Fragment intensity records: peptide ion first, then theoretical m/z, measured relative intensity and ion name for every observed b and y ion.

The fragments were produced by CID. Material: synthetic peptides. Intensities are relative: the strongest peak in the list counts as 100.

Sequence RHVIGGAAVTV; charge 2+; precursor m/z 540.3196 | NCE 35
219.134 24 y2
282.174 1 b5^2+
294.167 2 b2
310.685 1 b6^2+
318.202 3 y3
346.204 2 b7^2+
381.722 23 b8^2+
389.239 2 y4
393.236 5 b3
431.256 41 b9^2+
460.277 1 y5
462.269 1 y10^2+
481.780 100 b10^2+
506.320 9 b4
517.298 2 y6
563.341 1 b5
574.320 4 y7
620.363 1 b6
687.404 4 y8
691.400 7 b7
762.437 17 b8
786.472 1 y9
861.505 53 b9
923.531 1 y10
962.553 1 b10

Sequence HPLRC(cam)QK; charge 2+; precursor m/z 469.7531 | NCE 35
147.113 3 y1
235.119 17 b2
252.656 1 b4^2+
275.171 3 y2
296.155 1 y4^2+
348.203 1 b3
352.697 1 y5^2+
396.700 26 b6^2+
401.224 100 y6^2+
435.202 5 y3
504.304 2 b4
591.303 4 y4
664.335 2 b5
704.387 17 y5
792.393 4 b6
801.440 30 y6

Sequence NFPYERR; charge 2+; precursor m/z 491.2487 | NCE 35
175.119 21 y1
262.119 8 b2
312.167 1 y4^2+
331.220 48 y2
359.171 4 b3
360.693 100 y5^2+
404.193 1 b6^2+
434.227 25 y6^2+
460.263 5 y3
522.235 1 b4
623.326 8 y4
651.277 13 b5
720.379 38 y5
807.378 12 b6
867.447 1 y6